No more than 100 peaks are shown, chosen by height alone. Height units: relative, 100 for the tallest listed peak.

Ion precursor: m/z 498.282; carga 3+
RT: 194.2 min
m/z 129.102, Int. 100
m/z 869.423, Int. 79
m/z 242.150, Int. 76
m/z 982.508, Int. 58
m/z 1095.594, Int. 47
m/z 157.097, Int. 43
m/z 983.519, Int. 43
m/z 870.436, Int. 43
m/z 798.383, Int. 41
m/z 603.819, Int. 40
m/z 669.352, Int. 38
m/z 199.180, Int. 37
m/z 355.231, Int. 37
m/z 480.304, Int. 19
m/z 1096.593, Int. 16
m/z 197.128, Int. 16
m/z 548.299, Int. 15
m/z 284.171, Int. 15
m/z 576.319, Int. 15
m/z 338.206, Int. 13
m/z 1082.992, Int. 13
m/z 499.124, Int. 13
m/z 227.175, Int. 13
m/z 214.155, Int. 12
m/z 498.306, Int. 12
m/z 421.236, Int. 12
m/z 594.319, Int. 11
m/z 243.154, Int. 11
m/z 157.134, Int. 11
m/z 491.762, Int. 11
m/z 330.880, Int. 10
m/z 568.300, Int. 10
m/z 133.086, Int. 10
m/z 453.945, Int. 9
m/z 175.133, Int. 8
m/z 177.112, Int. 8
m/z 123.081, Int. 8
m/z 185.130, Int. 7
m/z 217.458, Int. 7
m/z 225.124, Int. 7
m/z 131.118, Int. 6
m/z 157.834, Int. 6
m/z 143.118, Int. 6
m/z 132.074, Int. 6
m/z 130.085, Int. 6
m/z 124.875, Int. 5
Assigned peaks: 284.171: y2 +HK, 421.236: y3 +H, 568.300: y4 +F, 669.352: y5 +T, 798.383: y6 +E, 869.423: y7 +A, 982.508: y8 +L, 491.762: y8^2, 1095.594: y9 +L, 548.299: y9^2, 157.097: b1 +(carb)-I, 130.085: y1-17, 603.819: y10-17^2, 129.102: a1, 157.134: int. LA-28, 185.130: int. LA, 199.180: int. LL-28, 214.155: int. LQ-28, 227.175: int. LL, 242.150: int. LQ, 355.231: int. LQL, 243.154: int. LQ iso1, 983.519: y8 iso1, 1096.593: y9 iso1
Interpretation: (carb)-ILQLLAETFHHK 99%
Formula: C69H109N19O18 | Calculated mass: 1491.8198 Da | Matched intensity: 76% | Cleavages seen: 9 of 11 | Source protein: tRNA (34-2'-O)-methyltransferase regulator WDR6 (WDR6, Q9NNW5) | Species: Homo sapiens | Precursor neutral mass: 1491.824 Da

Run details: The sample originates from Homo sapiens. Sample conditions: run type: fraction series; strain: HEK293; material: cells; dose: 250 µg peptide; fraction: 04. Cleaved with trypsin. Fragmentation = HCD.